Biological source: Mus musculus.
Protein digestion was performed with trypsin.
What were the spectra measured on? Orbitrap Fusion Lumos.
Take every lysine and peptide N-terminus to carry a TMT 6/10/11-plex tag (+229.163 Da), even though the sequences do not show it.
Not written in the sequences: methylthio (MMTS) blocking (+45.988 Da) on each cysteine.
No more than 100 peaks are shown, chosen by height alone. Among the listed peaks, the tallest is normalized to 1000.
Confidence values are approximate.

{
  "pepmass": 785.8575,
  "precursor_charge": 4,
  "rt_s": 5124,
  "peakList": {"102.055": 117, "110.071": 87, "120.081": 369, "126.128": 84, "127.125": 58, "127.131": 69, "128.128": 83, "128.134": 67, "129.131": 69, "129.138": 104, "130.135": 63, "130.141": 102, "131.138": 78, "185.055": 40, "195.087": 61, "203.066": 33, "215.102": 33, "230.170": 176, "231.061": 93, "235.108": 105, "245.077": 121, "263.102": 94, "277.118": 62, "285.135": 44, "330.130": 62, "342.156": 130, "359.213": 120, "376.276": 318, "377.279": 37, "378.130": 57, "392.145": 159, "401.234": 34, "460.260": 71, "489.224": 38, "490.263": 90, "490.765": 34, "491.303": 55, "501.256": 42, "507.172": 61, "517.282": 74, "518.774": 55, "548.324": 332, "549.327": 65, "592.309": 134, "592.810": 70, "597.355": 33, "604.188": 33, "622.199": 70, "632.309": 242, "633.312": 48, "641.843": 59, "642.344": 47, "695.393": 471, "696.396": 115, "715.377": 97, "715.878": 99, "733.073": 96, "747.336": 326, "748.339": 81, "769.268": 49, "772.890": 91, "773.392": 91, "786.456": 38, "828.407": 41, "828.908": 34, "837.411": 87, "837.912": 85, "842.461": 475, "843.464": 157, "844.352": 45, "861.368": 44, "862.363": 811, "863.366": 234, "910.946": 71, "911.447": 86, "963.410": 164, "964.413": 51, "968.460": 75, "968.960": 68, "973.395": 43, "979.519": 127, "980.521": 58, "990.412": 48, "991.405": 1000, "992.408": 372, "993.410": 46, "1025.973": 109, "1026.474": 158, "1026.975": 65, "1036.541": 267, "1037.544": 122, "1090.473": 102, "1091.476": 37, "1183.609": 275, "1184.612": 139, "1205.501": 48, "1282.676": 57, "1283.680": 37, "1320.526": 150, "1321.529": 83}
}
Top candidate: Q[Deamidated]TGDDDEVDDFEDFVFGHFFGDK (99%)
Chemical formula: C136[13C]8H196N28[15N]2O49
Mass error: +1.0 ppm
Explained intensity: 96%
Bonds covered: 22 of 22
Source protein: Pre-B-cell leukemia transcription factor-interacting protein 1 (Pbxip1, Q3TVI8)
Location: 670-692
Species: Mus musculus
Order not shown by the fragments: none
Peak annotations:
376.28: y(1)
491.30: y(2)
548.32: y(3)
695.39: y(4)
842.46: y(5)
979.52: y(6)
490.26: y(6)²⁺
1036.54: y(7)
518.77: y(7)²⁺
1183.61: y(8)
592.31: y(8)²⁺
1282.68: y(9)
641.84: y(9)²⁺
715.38: y(10)²⁺
772.89: y(11)²⁺
837.41: y(12)²⁺
910.95: y(13)²⁺
968.46: y(14)²⁺
1025.97: y(15)²⁺
359.21: b(1)
460.26: b(2)
517.28: b(3)
632.31: b(4)
747.34: b(5)
862.36: b(6)
991.41: b(7)
1090.47: b(8)
1205.50: b(9)
1320.53: b(10)
828.41: y(12)-H2O²⁺
844.35: b(6)-H2O
973.40: b(7)-H2O
963.41: a(7)
195.09: internal GH
203.07: internal DD-CO
215.10: internal VD
231.06: internal DD
235.11: internal DF-CO
245.08: internal DE
263.10: internal DF
277.12: internal FE
285.14: internal HF
330.13: internal VDD
342.16: internal FGH
378.13: internal DDF
392.15: internal DFE
489.22: internal FGHF
507.17: internal DDFE
102.06: immonium E
110.07: immonium H
120.08: immonium F
230.17: whole tag
126.13: reporter ion
127.13: reporter ion
127.13: reporter ion
128.13: reporter ion
128.13: reporter ion
129.13: reporter ion
129.14: reporter ion
130.14: reporter ion
130.14: reporter ion
131.14: reporter ion
377.28: y(1)+i
490.77: y(6)²⁺+i
549.33: y(3)+i
592.81: y(8)²⁺+i
633.31: b(4)+i
642.34: y(9)²⁺+i
696.40: y(4)+i
715.88: y(10)²⁺+i
748.34: b(5)+i
773.39: y(11)²⁺+i
828.91: y(12)-H2O²⁺+i
837.91: y(12)²⁺+i
843.46: y(5)+i
863.37: b(6)+i
911.45: y(13)²⁺+i
964.41: a(7)+i
968.96: y(14)²⁺+i
980.52: y(6)+i
992.41: b(7)+i
993.41: b(7)+2i
1026.47: y(15)²⁺+i
1026.98: y(15)²⁺+2i
1037.54: y(7)+i
1091.48: b(8)+i
1184.61: y(8)+i
1283.68: y(9)+i
1321.53: b(10)+i